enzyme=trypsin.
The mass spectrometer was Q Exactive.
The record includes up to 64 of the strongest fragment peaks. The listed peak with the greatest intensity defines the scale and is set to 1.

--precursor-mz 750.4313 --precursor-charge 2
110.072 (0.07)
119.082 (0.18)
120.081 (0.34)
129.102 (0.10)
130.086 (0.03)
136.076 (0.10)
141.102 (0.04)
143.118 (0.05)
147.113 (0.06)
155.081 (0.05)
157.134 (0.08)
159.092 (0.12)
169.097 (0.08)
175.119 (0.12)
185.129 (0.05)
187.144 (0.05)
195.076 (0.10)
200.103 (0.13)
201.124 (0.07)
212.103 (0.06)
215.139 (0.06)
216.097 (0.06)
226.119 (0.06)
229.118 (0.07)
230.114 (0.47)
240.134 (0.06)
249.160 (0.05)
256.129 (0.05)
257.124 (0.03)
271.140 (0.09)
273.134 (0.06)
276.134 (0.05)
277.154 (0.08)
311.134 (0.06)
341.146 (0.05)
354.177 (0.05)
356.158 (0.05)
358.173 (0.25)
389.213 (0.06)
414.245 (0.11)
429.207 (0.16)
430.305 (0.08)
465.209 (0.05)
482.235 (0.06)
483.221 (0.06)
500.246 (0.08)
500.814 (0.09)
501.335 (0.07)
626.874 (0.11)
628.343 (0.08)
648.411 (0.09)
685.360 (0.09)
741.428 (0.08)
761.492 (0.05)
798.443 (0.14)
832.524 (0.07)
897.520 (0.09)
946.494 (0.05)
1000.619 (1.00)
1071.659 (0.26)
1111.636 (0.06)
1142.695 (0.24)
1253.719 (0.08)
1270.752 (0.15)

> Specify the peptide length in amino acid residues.
15 amino acid residues.

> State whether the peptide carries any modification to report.
No modifications to list.

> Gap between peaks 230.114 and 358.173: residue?
The two peaks differ by 128.059; this matches glutamine (Q), residue mass 128.059.

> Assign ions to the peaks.
| m/z | ion |
|---|---|
| 147.11 | y_1 |
| 430.31 | y_4 |
| 501.34 | y_5 |
| 648.41 | y_6 |
| 761.49 | y_7 |
| 832.52 | y_8 |
| 1000.62 | y_10 |
| 500.81 | y_10^2+ |
| 1071.66 | y_11 |
| 1142.70 | y_12 |
| 1270.75 | y_13 |
| 230.11 | b_2 |
| 358.17 | b_3 |
| 429.21 | b_4 |
| 500.25 | b_5 |
| 129.10 | y_1-H2O |
| 130.09 | y_1-NH3 |
| 1253.72 | y_13-NH3 |
| 212.10 | b_2-H2O |
| 341.15 | b_3-NH3 |
| 482.24 | b_5-H2O |
| 483.22 | b_5-NH3 |
| 741.43 | parent-H2O^2+ |
| 141.10 | AP-CO internal |
| 157.13 | AL-CO internal |
| 169.10 | AP internal |
| 185.13 | AL internal |
| 200.10 | QA internal |
| 240.13 | AAP internal |
| 257.12 | QQ internal |
| 271.14 | QAA internal |
| 276.13 | FAG internal |
| 120.08 | F immonium |

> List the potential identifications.
1. TQQAAPAALFAGLLK [0.99]

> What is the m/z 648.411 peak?
The peak at m/z 648.411 is y_6: the last 6 residues (FAGLLK), charge 1+.

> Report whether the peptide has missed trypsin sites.
Missed sites: 0.

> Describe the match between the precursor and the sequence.
The calculated m/z is 750.4327, so the error is -1.8 ppm.

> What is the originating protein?
Enoyl-[acyl-carrier-protein] reductase [NADH] (fabI, A0A3G8M8Y2, Methylocystis rosea), residues 2 to 16.